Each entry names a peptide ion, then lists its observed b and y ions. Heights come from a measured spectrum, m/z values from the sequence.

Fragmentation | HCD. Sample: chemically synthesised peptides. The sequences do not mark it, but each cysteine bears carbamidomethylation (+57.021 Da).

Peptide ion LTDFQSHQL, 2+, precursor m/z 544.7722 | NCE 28
m=132.102 h=0.02 <y1>
m=215.139 h=0.38 <b2>
m=260.160 h=0.05 <y2>
m=306.659 h=0.01 <y5²⁺>
m=330.166 h=0.11 <b3>
m=380.193 h=0.03 <y6²⁺>
m=397.219 h=0.14 <y3>
m=477.234 h=0.02 <b4>
m=479.225 h=0.05 <b8²⁺>
m=484.251 h=0.24 <y4>
m=488.230 h=0.06 <y8²⁺>
m=605.293 h=0.03 <b5>
m=612.310 h=0.18 <y5>
m=759.378 h=0.32 <y6>
m=829.384 h=0.02 <b7>
m=874.405 h=1.00 <y7>
m=957.442 h=0.07 <b8>
m=975.453 h=0.54 <y8>

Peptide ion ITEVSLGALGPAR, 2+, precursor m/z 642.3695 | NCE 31
m=175.119 h=0.05 <y1>
m=215.139 h=0.19 <b2>
m=343.209 h=0.06 <y3>
m=344.182 h=0.21 <b3>
m=377.732 h=0.01 <y8²⁺>
m=400.230 h=0.25 <y4>
m=421.248 h=0.01 <y9²⁺>
m=443.250 h=0.06 <b4>
m=470.782 h=0.02 <y10²⁺>
m=513.314 h=0.18 <y5>
m=530.282 h=0.08 <b5>
m=535.304 h=0.01 <y11²⁺>
m=584.352 h=0.15 <y6>
m=585.828 h=0.01 <y12²⁺>
m=641.373 h=1.00 <y7>
m=643.366 h=0.02 <b6>
m=700.388 h=0.01 <b7>
m=754.457 h=0.57 <y8>
m=771.425 h=0.01 <b8>
m=841.489 h=0.93 <y9>
m=884.509 h=0.01 <b9>
m=940.557 h=0.30 <y10>
m=1069.600 h=0.26 <y11>
m=1170.648 h=0.10 <y12>

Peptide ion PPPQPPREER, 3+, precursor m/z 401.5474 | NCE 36
m=175.119 h=0.21 <y1>
m=195.113 h=0.04 <b2>
m=304.162 h=0.24 <y2>
m=343.683 h=0.03 <y5²⁺>
m=392.209 h=0.44 <y6²⁺>
m=420.224 h=0.03 <b4>
m=433.204 h=0.03 <y3>
m=456.238 h=0.09 <y7²⁺>
m=504.765 h=1.00 <y8²⁺>
m=517.277 h=0.01 <b5>
m=553.291 h=0.33 <y9²⁺>
m=589.305 h=0.01 <y4>
m=686.358 h=0.03 <y5>
m=783.411 h=0.19 <y6>
m=911.469 h=0.02 <y7>
m=1008.522 h=0.03 <y8>

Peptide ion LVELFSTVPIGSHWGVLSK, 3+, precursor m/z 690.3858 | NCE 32
m=147.113 h=0.07 <y1>
m=213.160 h=0.55 <b2>
m=234.145 h=0.10 <y2>
m=342.202 h=0.44 <b3>
m=347.229 h=0.05 <y3>
m=455.286 h=0.07 <b4>
m=485.759 h=0.06 <y9²⁺>
m=503.319 h=0.07 <y5>
m=590.827 h=0.67 <y11²⁺>
m=602.355 h=0.02 <b5>
m=640.362 h=0.09 <y12²⁺>
m=689.387 h=0.10 <b6>
m=689.398 h=0.10 <y6>
m=690.880 h=0.04 <b13²⁺>
m=690.885 h=0.04 <y13²⁺>
m=734.401 h=0.07 <y14²⁺>
m=807.936 h=0.06 <y15²⁺>
m=826.457 h=0.06 <y7>
m=864.478 h=0.01 <y16²⁺>
m=913.489 h=0.03 <y8>
m=928.999 h=0.02 <y17²⁺>
m=970.510 h=0.21 <y9>
m=1083.595 h=0.07 <y10>
m=1180.647 h=1.00 <y11>
m=1279.716 h=0.05 <y12>
m=1380.752 h=0.03 <b13>
m=1380.763 h=0.03 <y13>
m=1467.795 h=0.03 <y14>

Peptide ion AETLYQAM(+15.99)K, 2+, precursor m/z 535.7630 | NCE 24
m=147.113 h=0.23 <y1>
m=201.087 h=0.82 <b2>
m=294.148 h=0.09 <y2>
m=302.135 h=0.42 <b3>
m=365.185 h=0.18 <y3>
m=415.219 h=0.19 <b4>
m=435.723 h=0.50 <y7²⁺>
m=493.244 h=0.26 <y4>
m=500.244 h=0.19 <y8²⁺>
m=656.307 h=1.00 <y5>
m=769.391 h=0.41 <y6>
m=870.439 h=0.91 <y7>

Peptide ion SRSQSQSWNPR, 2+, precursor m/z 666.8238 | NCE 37
m=175.119 h=0.32 <y1>
m=244.140 h=0.24 <b2>
m=272.172 h=0.81 <y2>
m=331.172 h=0.18 <b3>
m=386.215 h=0.30 <y3>
m=459.231 h=0.09 <b4>
m=546.263 h=0.09 <b5>
m=572.294 h=0.23 <y4>
m=623.308 h=0.14 <y10²⁺>
m=659.326 h=0.61 <y5>
m=674.322 h=0.22 <b6>
m=761.354 h=0.41 <b7>
m=787.385 h=0.29 <y6>
m=874.417 h=0.78 <y7>
m=947.433 h=0.30 <b8>
m=1002.475 h=0.28 <y8>
m=1061.476 h=1.00 <b9>
m=1089.507 h=0.98 <y9>
m=1158.529 h=0.09 <b10>

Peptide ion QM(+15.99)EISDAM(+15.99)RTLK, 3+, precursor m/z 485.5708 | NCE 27
m=147.113 h=0.14 <y1>
m=260.197 h=0.03 <y2>
m=276.101 h=0.04 <b2>
m=332.694 h=0.01 <y5²⁺>
m=361.245 h=0.01 <y3>
m=368.213 h=0.33 <y6²⁺>
m=405.144 h=0.01 <b3>
m=425.726 h=0.08 <y7²⁺>
m=469.242 h=0.97 <y8²⁺>
m=517.346 h=0.01 <y4>
m=525.784 h=0.37 <y9²⁺>
m=590.306 h=1.00 <y10²⁺>
m=598.258 h=0.01 <b10²⁺>
m=654.800 h=0.05 <b11²⁺>
m=663.823 h=0.08 <y11²⁺>
m=720.287 h=0.01 <b6>
m=735.418 h=0.03 <y6>
m=850.445 h=0.01 <y7>
m=937.477 h=0.05 <y8>

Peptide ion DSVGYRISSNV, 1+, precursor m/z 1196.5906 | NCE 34
m=203.066 h=0.15 <b2>
m=302.135 h=0.31 <b3>
m=359.156 h=1.00 <b4>
m=519.277 h=0.24 <y5>
m=522.219 h=0.47 <b5>
m=675.378 h=0.22 <y6>
m=678.321 h=0.87 <b6>
m=965.469 h=0.46 <b9>

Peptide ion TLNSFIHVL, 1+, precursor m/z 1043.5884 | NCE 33
m=215.139 h=0.23 <b2>
m=231.170 h=0.09 <y2>
m=329.182 h=0.22 <b3>
m=368.229 h=1.00 <y3>
m=416.214 h=0.27 <b4>
m=481.313 h=0.17 <y4>
m=563.282 h=0.29 <b5>
m=676.366 h=0.19 <b6>
m=813.425 h=0.83 <b7>
m=912.494 h=0.39 <b8>

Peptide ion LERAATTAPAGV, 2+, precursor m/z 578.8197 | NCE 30
m=118.086 h=0.03 <y1>
m=175.108 h=0.13 <y2>
m=243.134 h=0.01 <b2>
m=246.145 h=0.04 <y3>
m=321.682 h=0.01 <b6²⁺>
m=343.198 h=0.83 <y4>
m=372.206 h=0.01 <b7²⁺>
m=407.725 h=0.08 <b8²⁺>
m=414.235 h=0.06 <y5>
m=456.251 h=0.08 <b9²⁺>
m=470.272 h=0.01 <b4>
m=491.769 h=0.03 <b10²⁺>
m=515.282 h=0.01 <y6>
m=520.280 h=0.04 <b11²⁺>
m=541.309 h=0.03 <b5>
m=616.330 h=0.01 <y7>
m=642.357 h=0.03 <b6>
m=743.405 h=0.09 <b7>
m=814.442 h=1.00 <b8>
m=911.495 h=0.01 <b9>
m=914.505 h=0.01 <y10>
m=982.532 h=0.13 <b10>
m=1039.553 h=0.07 <b11>
m=1043.548 h=0.01 <y11>

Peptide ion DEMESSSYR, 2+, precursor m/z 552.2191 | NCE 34
m=175.119 h=0.16 <y1>
m=245.077 h=1.00 <b2>
m=338.182 h=0.05 <y2>
m=376.117 h=0.09 <b3>
m=425.214 h=0.09 <y3>
m=430.184 h=0.03 <y7²⁺>
m=505.160 h=0.02 <b4>
m=512.246 h=0.22 <y4>
m=599.278 h=0.92 <y5>
m=728.321 h=0.75 <y6>
m=859.361 h=0.53 <y7>
m=988.404 h=0.01 <y8>

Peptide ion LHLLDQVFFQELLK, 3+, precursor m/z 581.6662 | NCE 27
m=147.113 h=0.08 <y1>
m=251.150 h=0.08 <b2>
m=260.197 h=0.06 <y2>
m=296.676 h=0.02 <b5²⁺>
m=315.695 h=0.01 <y5²⁺>
m=360.706 h=0.18 <b6²⁺>
m=364.234 h=0.09 <b3>
m=373.281 h=0.05 <y3>
m=389.229 h=0.11 <y6²⁺>
m=410.240 h=0.07 <b7²⁺>
m=462.763 h=0.24 <y7²⁺>
m=477.318 h=0.06 <b4>
m=483.774 h=0.02 <b8²⁺>
m=502.324 h=0.11 <y4>
m=512.297 h=0.01 <y8²⁺>
m=557.308 h=0.01 <b9²⁺>
m=592.345 h=0.19 <b5>
m=621.338 h=0.01 <b10²⁺>
m=630.382 h=0.33 <y5>
m=685.859 h=0.03 <b11²⁺>
m=720.404 h=1.00 <b6>
m=742.401 h=0.01 <b12²⁺>
m=777.451 h=0.91 <y6>
m=819.472 h=0.64 <b7>
m=924.519 h=1.00 <y7>
m=966.541 h=0.11 <b8>
m=1023.587 h=0.07 <y8>
m=1113.609 h=0.01 <b9>
m=1370.710 h=0.01 <b11>

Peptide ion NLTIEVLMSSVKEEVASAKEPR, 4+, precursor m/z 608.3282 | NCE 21
m=175.119 h=0.02 <y1>
m=228.134 h=0.25 <b2>
m=272.172 h=0.06 <y2>
m=329.182 h=0.05 <b3>
m=549.951 h=0.02 <y15³⁺>
m=587.645 h=0.03 <y16³⁺>
m=620.668 h=0.05 <y17³⁺>
m=663.682 h=0.15 <y18³⁺>
m=701.377 h=0.24 <y19³⁺>
m=720.380 h=0.01 <b20³⁺>
m=735.059 h=1.00 <y20³⁺>
m=758.902 h=0.02 <y14²⁺>
m=772.754 h=0.02 <y21³⁺>
m=824.422 h=0.01 <y15²⁺>
m=880.964 h=0.01 <y16²⁺>
m=995.020 h=0.02 <y18²⁺>